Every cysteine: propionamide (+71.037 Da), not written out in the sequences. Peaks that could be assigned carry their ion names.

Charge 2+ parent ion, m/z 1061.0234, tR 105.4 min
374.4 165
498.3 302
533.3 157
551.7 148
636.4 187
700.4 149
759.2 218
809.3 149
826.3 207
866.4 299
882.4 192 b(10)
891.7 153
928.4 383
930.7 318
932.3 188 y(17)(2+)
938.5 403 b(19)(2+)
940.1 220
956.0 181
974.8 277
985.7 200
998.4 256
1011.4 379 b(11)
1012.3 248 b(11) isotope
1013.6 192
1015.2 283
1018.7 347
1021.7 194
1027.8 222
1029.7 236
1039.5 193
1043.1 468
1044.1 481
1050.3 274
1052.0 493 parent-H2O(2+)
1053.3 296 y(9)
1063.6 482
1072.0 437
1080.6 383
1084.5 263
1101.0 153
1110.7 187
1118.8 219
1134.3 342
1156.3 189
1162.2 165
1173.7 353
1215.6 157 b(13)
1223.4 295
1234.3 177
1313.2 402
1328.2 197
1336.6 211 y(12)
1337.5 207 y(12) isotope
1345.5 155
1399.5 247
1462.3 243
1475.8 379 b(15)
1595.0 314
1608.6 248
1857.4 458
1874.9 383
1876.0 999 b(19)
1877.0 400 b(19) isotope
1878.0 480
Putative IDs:
  GSGGVTVARPEGFMEALTDAR (probable)
Mods: none; Backbone bonds with an ion: 8 of 20; Species: Eubacterium maltosivorans; Neutral mass: 2120.032 Da

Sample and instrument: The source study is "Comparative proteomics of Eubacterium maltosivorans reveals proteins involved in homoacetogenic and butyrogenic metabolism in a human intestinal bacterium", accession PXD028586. Material from Eubacterium maltosivorans was analysed. Experimental condition: material: cells; time: late exponential phase. Peptides were produced with trypsin as the protease. Fragmentation was carried out by CID, with LTQ Orbitrap as the instrument. MS2 resolution: low (0.5 m/z tolerance).